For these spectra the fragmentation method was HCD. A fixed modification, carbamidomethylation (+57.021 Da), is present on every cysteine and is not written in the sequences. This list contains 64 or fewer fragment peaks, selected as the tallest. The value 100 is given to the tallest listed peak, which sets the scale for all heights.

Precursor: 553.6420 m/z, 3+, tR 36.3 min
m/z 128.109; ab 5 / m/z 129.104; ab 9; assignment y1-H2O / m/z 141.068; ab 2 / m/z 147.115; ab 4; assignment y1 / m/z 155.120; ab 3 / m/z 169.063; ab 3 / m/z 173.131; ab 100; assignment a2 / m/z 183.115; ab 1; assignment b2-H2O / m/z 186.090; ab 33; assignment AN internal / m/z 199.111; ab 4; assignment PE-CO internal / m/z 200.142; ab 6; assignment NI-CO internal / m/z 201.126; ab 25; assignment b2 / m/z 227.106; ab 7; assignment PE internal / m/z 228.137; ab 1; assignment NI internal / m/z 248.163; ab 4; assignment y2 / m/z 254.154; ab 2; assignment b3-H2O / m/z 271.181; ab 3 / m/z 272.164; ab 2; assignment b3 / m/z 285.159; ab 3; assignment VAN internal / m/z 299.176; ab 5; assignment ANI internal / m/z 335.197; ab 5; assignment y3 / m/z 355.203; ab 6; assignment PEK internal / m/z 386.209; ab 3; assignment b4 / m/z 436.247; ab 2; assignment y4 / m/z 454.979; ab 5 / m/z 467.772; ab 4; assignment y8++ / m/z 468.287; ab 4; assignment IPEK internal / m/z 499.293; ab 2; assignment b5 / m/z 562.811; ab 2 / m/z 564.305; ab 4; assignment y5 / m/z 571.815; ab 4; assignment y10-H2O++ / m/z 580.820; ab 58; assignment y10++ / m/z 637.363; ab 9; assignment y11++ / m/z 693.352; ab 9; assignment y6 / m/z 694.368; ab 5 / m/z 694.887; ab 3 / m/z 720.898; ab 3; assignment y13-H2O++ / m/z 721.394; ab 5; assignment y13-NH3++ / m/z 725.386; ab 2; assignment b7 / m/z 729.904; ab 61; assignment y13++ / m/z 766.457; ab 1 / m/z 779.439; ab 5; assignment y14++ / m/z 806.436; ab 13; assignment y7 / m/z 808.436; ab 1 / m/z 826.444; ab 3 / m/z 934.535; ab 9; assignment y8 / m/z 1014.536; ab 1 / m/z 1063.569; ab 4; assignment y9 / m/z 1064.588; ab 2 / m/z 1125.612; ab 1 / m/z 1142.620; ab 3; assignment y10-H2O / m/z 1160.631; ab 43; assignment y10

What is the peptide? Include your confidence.
TVANIPEKIEQTSTK (99%)

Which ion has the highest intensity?
The m/z 173.131 peak is a2, meaning the first 2 residues (TV), charge 1+, minus CO.

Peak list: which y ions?
y1, y2, y3, y4, y5, y6, y7, y8, y9, y10, y11, y13 and y14.

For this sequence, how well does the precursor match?
The m/z should be 553.6368 in theory, so the error is +9.3 ppm.